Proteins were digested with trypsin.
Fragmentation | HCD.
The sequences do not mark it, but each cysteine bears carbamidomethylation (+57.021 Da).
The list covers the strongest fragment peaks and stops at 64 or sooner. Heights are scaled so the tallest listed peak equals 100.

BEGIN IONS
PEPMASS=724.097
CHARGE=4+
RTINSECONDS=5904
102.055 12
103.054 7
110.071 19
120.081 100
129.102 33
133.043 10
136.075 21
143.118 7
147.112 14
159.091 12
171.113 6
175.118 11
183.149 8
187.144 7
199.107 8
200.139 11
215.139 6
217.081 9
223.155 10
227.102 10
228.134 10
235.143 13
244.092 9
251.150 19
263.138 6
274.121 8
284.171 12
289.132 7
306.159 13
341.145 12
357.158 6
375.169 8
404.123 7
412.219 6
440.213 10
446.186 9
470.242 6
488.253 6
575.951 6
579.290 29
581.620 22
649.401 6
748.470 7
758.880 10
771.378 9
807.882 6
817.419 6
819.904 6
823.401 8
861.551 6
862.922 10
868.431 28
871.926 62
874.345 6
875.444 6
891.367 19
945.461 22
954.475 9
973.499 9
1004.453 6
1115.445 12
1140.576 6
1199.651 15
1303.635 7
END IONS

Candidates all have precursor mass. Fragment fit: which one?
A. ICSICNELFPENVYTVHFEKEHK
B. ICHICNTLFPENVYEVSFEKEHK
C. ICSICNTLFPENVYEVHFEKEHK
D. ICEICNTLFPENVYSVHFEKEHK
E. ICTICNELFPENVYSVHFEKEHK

E: ICTICNELFPENVYSVHFEKEHK.

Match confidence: 0.99
Fragment ions:
| m/z | ion |
|---|---|
| 102.055 | Imm-E |
| 110.071 | Imm-H |
| 120.081 | Imm-F |
| 129.102 | y1-H2O |
| 133.043 | Imm-C(cam) |
| 136.075 | Imm-Y |
| 147.112 | y1 |
| 187.144 | int TI-CO |
| 199.107 | int PE-CO |
| 215.139 | int TI |
| 227.102 | int PE |
| 235.143 | int VY-CO |
| 244.092 | int NE |
| 263.138 | int VY |
| 274.121 | b2 |
| 284.171 | y2 |
| 341.145 | int PEN |
| 357.158 | b3-H2O |
| 375.169 | b3 |
| 404.123 | int CNE |
| 440.213 | int PENV |
| 470.242 | b4-H2O |
| 488.253 | b4 |
| 581.620 | y14+++ |
| 758.880 | y12++ |
| 817.419 | y6 |
| 823.401 | y13++ |
| 862.922 | y14-H2O++ |
| 871.926 | y14++ |
| 874.345 | b7-NH3 |
| 891.367 | b7 |
| 945.461 | y15++ |
| 954.475 | y7 |
| 1004.453 | b8 |
| 1140.576 | y9 |
| 1303.635 | y10 |